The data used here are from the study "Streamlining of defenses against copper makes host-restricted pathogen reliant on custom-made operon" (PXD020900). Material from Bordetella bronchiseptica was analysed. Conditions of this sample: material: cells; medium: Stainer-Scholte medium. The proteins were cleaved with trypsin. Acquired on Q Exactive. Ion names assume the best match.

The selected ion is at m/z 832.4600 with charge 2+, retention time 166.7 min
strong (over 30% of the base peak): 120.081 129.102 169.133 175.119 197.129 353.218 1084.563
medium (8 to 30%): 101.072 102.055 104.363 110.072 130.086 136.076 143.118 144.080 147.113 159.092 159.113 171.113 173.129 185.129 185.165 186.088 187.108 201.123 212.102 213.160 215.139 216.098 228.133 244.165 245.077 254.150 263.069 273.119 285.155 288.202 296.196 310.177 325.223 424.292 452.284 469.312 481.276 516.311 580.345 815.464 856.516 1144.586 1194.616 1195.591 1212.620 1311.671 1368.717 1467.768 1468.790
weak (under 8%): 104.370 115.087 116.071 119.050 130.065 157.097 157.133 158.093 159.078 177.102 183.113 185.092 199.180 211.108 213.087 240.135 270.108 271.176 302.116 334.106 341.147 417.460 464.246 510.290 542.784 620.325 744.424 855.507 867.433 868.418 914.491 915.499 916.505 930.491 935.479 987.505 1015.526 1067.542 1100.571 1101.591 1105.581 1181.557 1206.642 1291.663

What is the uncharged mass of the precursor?
Mass (neutral) 1662.905 Da, computed as (m/z − 1.00728) × 2.

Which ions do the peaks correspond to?
m/z 175.119: y1
m/z 288.202: y2
m/z 516.311: y4
m/z 744.424: y6
m/z 815.464: y7
m/z 930.491: y8
m/z 987.505: y9
m/z 1084.563: y10
m/z 542.784: y10^2
m/z 1212.620: y11
m/z 1368.717: y13
m/z 1467.768: y14
m/z 197.129: b2
m/z 296.196: b3
m/z 353.218: b4
m/z 452.284: b5
m/z 580.345: b6
m/z 158.093: y1-NH3
m/z 271.176: y2-NH3
m/z 1067.542: y10-NH3
m/z 1194.616: y11-H2O
m/z 1195.591: y11-NH3
m/z 169.133: a2
m/z 325.223: a4
m/z 424.292: a5
m/z 254.150: internal-PVG
m/z 270.108: internal-PGD
m/z 285.155: internal-GVQ
m/z 341.147: internal-PGDA
m/z 481.276: internal-PVGVQ
m/z 101.072: imm. Q
m/z 102.055: imm. E

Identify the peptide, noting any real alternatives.
VPVGVQPGDAVEVEIR
ID confidence: 90%
Could also be: n/a

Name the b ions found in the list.
b2, b3, b4, b5 and b6.

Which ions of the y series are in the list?
y1, y2, y4, y6, y7, y8, y9, y10, y11, y13 and y14.